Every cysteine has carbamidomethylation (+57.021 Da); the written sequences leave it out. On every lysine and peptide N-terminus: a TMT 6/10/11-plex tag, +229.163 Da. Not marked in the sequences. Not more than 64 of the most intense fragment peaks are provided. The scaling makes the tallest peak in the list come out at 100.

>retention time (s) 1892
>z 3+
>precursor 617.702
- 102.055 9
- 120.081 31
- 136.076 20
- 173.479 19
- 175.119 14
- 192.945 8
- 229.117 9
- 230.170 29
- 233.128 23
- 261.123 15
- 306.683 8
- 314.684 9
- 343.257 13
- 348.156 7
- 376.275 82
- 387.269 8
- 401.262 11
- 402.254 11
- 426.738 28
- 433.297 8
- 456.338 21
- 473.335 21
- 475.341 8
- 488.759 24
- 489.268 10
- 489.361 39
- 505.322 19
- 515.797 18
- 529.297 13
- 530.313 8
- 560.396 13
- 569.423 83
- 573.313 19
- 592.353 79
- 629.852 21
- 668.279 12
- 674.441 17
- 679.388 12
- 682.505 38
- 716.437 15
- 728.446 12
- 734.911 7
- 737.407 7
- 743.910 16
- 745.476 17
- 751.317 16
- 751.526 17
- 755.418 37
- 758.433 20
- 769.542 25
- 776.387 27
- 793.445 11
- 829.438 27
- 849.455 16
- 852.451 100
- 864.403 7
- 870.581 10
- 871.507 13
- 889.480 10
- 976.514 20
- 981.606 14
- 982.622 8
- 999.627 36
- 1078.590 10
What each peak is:
* 376.28 = y1
* 505.32 = y2
* 592.35 = y3
* 755.42 = y4
* 852.45 = y5
* 426.74 = y5^2
* 343.26 = b1
* 456.34 = b2
* 569.42 = b3
* 682.51 = b4
* 769.54 = b5
* 870.58 = b6
* 999.63 = b7
* 737.41 = y4-H2O
* 751.53 = b5-H2O
* 981.61 = b7-H2O
* 233.13 = PY-CO internal
* 261.12 = PY internal
* 348.16 = PYS internal
* 102.06 = imm(E)
* 136.08 = imm(Y)
* 230.17 = cleaved tag
Top hit: LLIISTEPYSEK
Confidence: 99%
Not ruled out: none in contention
Molecular formula: C80[13C]8H145N15[15N]2O25
Share of listed intensity explained: 54%
Cleavages seen: 11 of 11
From protein: RuvB-like helicase (CHLRE_10g442700v5, A8II71)
Position in protein: 353-364
Observed mass: 1850.084 Da
Order taken from the database: none

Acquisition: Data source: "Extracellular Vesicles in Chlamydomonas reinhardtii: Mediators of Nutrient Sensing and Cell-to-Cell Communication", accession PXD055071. The analysed material came from Chlamydomonas reinhardtii. Sample conditions: material: extracellular vesicles from culture medium. Digestion enzyme: trypsin. For these measurements the instrument was Orbitrap Fusion and fragmentation was done by HCD.